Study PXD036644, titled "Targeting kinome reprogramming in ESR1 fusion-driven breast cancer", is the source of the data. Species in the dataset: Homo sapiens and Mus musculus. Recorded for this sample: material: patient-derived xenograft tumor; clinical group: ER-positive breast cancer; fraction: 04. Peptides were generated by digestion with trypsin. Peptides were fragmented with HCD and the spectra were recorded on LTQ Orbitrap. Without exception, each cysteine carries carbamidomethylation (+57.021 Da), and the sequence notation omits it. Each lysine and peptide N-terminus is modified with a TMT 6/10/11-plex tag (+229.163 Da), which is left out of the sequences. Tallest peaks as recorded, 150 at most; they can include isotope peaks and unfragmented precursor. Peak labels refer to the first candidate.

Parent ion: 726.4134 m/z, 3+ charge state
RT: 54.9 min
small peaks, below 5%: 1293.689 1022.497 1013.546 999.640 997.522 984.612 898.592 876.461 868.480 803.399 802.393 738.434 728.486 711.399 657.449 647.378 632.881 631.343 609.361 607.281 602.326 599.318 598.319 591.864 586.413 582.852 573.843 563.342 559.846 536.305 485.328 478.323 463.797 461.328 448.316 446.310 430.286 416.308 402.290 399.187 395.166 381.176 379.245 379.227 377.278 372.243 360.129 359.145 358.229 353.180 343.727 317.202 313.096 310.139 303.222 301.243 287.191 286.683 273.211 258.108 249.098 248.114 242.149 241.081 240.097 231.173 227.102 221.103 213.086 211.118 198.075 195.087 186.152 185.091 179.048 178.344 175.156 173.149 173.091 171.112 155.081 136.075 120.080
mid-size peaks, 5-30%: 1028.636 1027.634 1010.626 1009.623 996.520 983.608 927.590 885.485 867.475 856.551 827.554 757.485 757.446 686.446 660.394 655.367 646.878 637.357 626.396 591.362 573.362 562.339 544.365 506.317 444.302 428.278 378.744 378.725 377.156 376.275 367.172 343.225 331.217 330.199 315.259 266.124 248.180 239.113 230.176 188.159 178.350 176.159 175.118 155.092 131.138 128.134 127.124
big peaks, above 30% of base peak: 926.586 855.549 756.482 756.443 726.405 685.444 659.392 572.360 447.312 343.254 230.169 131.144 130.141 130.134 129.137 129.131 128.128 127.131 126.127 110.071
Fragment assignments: 376.28 y1 +K; 447.31 y2 +A; 562.34 y3 +D; 659.39 y4 +P; 330.20 y4++; 756.44 y5 +P; 378.73 y5++; 885.49 y6 +E; 1013.55 y7 +Q; 867.48 y14++; 331.22 b1 +T; 444.30 b2 +L; 572.36 b3 +Q; 685.44 b4 +L; 756.48 b5 +A; 855.55 b6 +V; 926.59 b7 +A; 1027.63 b8 +T; 582.85 b9++ +H; 646.88 b10++ +Q; 711.40 b11++ +E; 430.29 y2-NH3; 738.43 y5-H2O; 996.52 y7-NH3; 1009.62 b8-H2O; 573.84 b9-H2O++; 303.22 a1; 416.31 a2; 544.37 a3; 657.45 a4; 728.49 a5; 827.55 a6; 898.59 a7; 999.64 a8; 155.08 internal-AT-H2O; 171.11 internal-AV; 173.09 internal-AT; 185.09 internal-PD-CO; 211.12 internal-TH-CO; 213.09 internal-PD; 221.10 internal-TH-H2O; 227.10 internal-EP; 239.11 internal-TH; 240.10 internal-QE-H2O; 242.15 internal-LQ; 258.11 internal-QE; 266.12 internal-HQ; 310.14 internal-PPD; 367.17 internal-THQ; 377.16 internal-HQE-H2O; 381.18 internal-PPDA; 395.17 internal-HQE; 110.07 imm H; 230.17 tag ion; 126.13 reporter ion; 127.12 reporter ion; 127.13 reporter ion; 128.13 reporter ion; 128.13 reporter ion; 129.13 reporter ion; 129.14 reporter ion; 130.13 reporter ion; 130.14 reporter ion; 131.14 reporter ion; 131.14 reporter ion; 231.17 tag ion isotope; 377.28 y1 isotope; 379.23 y5++ isotope; 448.32 y2 isotope; 563.34 y3 isotope; 573.36 b3 isotope; 647.38 b10++ isotope; 660.39 y4 isotope; 686.45 b4 isotope; 757.45 y5 isotope; 757.49 b5 isotope; 856.55 b6 isotope; 927.59 b7 isotope; 997.52 y7-NH3 isotope; 1010.63 b8-H2O isotope; 1028.64 b8 isotope
Candidates:
1. TLQLAVATHQEPPDAK: 99%
Modified residues: only the fixed ones; Chemical formula: C91[13C]8H163N23[15N]2O29; Monoisotopic mass: 2176.2258 Da; Intensity explained: 73%; Bonds covered: 15 of 15; Protein: Dedicator of cytokinesis protein 8 (Dock8, Q8C147); Protein positions: 1957-1972; Measured neutral mass: 2176.218 Da; Residues the ladder does not order: none